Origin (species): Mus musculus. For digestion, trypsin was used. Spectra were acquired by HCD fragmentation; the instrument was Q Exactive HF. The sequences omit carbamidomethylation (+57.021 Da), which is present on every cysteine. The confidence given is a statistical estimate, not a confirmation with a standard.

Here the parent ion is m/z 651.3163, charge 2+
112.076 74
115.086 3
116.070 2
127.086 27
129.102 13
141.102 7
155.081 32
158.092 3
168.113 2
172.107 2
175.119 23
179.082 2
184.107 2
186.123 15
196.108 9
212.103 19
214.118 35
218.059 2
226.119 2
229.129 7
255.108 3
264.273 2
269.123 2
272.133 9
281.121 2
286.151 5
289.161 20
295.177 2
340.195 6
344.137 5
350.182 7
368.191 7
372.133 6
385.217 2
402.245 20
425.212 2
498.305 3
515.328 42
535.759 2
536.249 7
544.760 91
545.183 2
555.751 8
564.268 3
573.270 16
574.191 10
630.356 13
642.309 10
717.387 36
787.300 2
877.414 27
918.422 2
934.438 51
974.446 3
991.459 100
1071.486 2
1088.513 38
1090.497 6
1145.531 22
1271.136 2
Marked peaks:
175.119,y1 +R
289.161,y2 +N
402.245,y3 +L
515.328,y4 +L
630.356,y5 +D
717.387,y6 +S
877.414,y7 +C
934.438,y8 +G
991.459,y9 +G
1088.513,y10 +P
544.760,y10++
1145.531,y11 +G
573.270,y11++
214.118,b2 +[Formyl]-KG
368.191,b4 +PG
425.212,b5 +G
787.300,b8 +CSD
158.092,y1-NH3
272.133,y2-NH3
385.217,y3-NH3
498.305,y4-NH3
1071.486,y10-NH3
535.759,y10-H2O++
536.249,y10-NH3++
196.108,b2-H2O
350.182,b4-H2O
555.751,b11-NH3++
129.102,a1
186.123,a2
340.195,a4
642.309,p-H2O++
127.086,internal GP-CO
155.081,internal GP
212.103,internal GPG
218.059,internal GC
269.123,internal GPGG
372.133,internal PGGC
574.191,internal PGGCSD
Assignment: [Formyl]-KGPGGCSDLLNR (prob. 80%); K[Formyl]GPGGCSDLLNR (prob. 10%)
Source protein: NACHT, LRR and PYD domains-containing protein 3 (Nlrp3, Q8R4B8); Location: 543-554; Organism: Mus musculus